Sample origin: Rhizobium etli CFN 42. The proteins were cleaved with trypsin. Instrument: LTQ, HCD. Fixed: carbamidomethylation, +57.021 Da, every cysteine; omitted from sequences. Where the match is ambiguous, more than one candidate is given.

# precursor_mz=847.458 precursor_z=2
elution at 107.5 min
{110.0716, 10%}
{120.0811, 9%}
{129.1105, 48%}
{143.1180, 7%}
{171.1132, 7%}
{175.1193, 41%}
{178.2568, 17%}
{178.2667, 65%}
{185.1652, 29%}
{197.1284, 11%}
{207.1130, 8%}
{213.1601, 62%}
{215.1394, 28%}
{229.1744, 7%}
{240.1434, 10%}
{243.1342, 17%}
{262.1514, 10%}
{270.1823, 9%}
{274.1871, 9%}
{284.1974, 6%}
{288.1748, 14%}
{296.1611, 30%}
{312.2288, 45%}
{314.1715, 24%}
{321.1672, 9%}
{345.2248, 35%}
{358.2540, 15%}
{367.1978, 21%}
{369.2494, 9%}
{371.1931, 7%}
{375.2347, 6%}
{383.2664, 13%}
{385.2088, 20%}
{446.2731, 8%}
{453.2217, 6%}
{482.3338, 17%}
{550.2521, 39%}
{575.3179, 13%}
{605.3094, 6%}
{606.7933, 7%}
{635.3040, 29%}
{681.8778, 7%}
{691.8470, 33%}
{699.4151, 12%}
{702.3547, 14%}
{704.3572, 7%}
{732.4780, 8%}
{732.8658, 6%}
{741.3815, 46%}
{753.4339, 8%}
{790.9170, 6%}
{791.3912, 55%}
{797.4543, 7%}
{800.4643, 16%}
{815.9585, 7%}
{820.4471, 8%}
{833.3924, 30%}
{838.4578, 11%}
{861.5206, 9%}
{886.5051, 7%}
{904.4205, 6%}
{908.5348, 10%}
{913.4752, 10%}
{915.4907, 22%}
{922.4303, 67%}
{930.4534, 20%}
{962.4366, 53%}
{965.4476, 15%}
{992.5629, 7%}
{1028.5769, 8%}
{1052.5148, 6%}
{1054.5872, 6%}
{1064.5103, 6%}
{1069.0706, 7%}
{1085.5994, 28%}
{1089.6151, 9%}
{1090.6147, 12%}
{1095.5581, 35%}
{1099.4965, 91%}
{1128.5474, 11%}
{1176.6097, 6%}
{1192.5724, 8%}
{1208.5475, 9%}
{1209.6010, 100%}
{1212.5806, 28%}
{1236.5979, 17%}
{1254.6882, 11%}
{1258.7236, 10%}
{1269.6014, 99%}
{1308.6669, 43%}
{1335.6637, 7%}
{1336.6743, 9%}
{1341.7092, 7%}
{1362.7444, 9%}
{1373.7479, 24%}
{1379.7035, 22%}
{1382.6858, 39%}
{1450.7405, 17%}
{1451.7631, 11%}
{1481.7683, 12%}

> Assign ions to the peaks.
- y1, 175.1193
- y2, 274.1871
- y3, 345.2248
- y6, 702.3547
- y7, 833.3924
- y8, 962.4366
- y9, 1099.4965
- y9^2+, 550.2521
- y10, 1212.5806
- y10^2+, 606.7933
- y11, 1269.6014
- y11^2+, 635.3040
- y12, 1382.6858
- y12^2+, 691.8470
- y13, 1481.7683
- y13^2+, 741.3815
- y14^2+, 790.9170
- b2, 213.1601
- b3, 312.2288
- b5, 482.3338
- b7, 732.4780
- b8, 861.5206
- b9, 992.5629
- y13-NH3^2+, 732.8658
- a2, 185.1652
- prec-H2O^2+, 838.4578
- int(IG-CO), 143.1180
- int(IG), 171.1132
- int(VIG), 270.1823
- int(IGL), 284.1974
- int(VVIG), 369.2494
- int(VIGL), 383.2664
- immonium H, 110.0716

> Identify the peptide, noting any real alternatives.
LVVIGLHEMNQDAVR 0.99